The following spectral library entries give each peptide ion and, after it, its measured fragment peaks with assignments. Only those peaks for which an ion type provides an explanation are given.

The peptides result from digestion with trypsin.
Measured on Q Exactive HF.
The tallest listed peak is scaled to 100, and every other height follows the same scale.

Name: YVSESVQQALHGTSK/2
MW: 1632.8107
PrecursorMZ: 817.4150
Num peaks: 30
129.1024 51 y1-H2O+
130.0865 5 y1-NH3+
136.0757 100 imm Y
147.1130 12 y1+
159.1128 14 int VS-CO
187.1077 13 int VS
189.0874 7 int TS
199.0710 8 int SE-H2O
200.1396 10 int VQ-CO
216.1344 7 y2-H2O+
217.0816 17 int SE
228.1342 6 int VQ
234.1450 11 y2+
235.1440 70 a2+
263.1398 24 b2+
286.1031 13 int SES-H2O
304.1126 9 int SES
332.1620 10 b3-H2O+
350.1720 9 b3+
392.2148 20 y4+
511.2669 11 y5-H2O+
529.2729 35 y5+
642.3565 10 y6+
713.4027 18 y7+
824.4165 6 y8-NH3+
841.4491 8 y8+
952.4919 15 y9-NH3+
969.5069 10 y9+
1155.6045 12 y11+
1371.6750 16 y13+
Confidence: 99%

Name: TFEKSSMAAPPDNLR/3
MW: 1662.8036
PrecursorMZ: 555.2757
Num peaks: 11
120.0810 56 imm F
175.1192 41 y1+
221.1283 47 a2+
240.1341 19 int AAP
249.1245 12 b2+
356.1942 14 y6++
402.2470 38 y3+
517.2763 16 y4+
614.3245 100 y5+
711.3748 42 y6+
782.4289 13 y7+
Confidence: 99%

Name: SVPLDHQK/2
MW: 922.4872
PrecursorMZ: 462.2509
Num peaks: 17
129.1027 37 y1-H2O+
130.0869 8 y1-NH3+
147.1129 8 y1+
159.1130 100 a2+
187.1084 26 b2+
257.1624 8 y2-H2O+
258.1449 9 y2-NH3+
275.1712 8 y2+
326.1699 5 int PLD
366.1790 8 int LDH
381.1538 11 int DHQ
412.2306 19 y3+
494.2354 7 int LDHQ
527.2567 19 y4+
591.2891 13 int PLDHQ
640.3417 24 y5+
737.3979 28 y6+
Confidence: 99%

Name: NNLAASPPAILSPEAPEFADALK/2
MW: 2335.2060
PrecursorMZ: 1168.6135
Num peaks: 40
120.0812 13 imm F
129.1026 11 y1-H2O+
147.1127 14 y1+
169.0973 16 int PA
185.0917 10 int SP
212.0669 20 b2-NH3+
227.1035 10 int PE
228.1346 10 int NL
229.0932 100 b2+
260.1982 11 y2+
266.1490 31 int PPA
282.1809 16 int PAI
298.1407 13 int PEA
325.1506 16 b3-NH3+
331.2331 15 y3+
342.1776 91 b3+
353.1831 14 int ASPP
374.1721 16 int PEF
379.2343 47 int PPAI
396.1880 16 b4-NH3+
413.2172 27 b4+
446.2654 9 y4+
484.2522 15 b5+
492.3164 37 int PPAIL
517.2915 11 y5+
554.2623 16 b6-NH3+
560.2347 22 int PEFAD
579.3473 30 int PPAILS
631.2690 12 int PEFADA
664.3647 16 y6+
883.4702 11 y17++
890.4625 56 y8+
961.4963 16 y9+
1102.5687 10 y22-H2O++
1187.5930 63 y11+
1274.6150 27 y12+
1387.7068 19 y13+
1668.8680 9 y16+
1669.8779 15 y16+ iso1
1765.9496 28 y17+
Confidence: 99%